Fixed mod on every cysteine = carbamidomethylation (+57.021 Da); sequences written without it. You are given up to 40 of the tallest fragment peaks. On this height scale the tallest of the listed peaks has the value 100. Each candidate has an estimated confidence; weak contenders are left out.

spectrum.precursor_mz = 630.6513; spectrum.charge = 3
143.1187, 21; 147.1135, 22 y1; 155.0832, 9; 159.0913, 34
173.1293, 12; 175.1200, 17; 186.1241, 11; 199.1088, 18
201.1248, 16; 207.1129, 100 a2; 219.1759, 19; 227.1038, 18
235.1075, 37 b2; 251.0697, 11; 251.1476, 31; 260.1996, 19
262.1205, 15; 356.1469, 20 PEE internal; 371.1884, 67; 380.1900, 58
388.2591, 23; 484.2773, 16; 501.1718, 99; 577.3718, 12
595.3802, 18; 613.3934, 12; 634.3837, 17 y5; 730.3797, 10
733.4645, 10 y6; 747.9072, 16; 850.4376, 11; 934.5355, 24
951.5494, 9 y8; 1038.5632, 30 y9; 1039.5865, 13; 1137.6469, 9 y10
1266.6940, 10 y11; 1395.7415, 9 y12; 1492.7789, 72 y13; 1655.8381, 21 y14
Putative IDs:
1. SFYPEEVSSMVLTK[Methyl]MK - more likely than not
2. SFYPEEVSSMVLTKMK[Methyl] - less likely
Same sequence; the site is what is uncertain.
Observed mass: 1888.932 Da

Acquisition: The sample was taken from Homo sapiens. Sample conditions: material: laser-microdissected glomeruli (FFPE kidney biopsy); clinical group: C3 glomerulonephritis. Digestion enzyme: trypsin.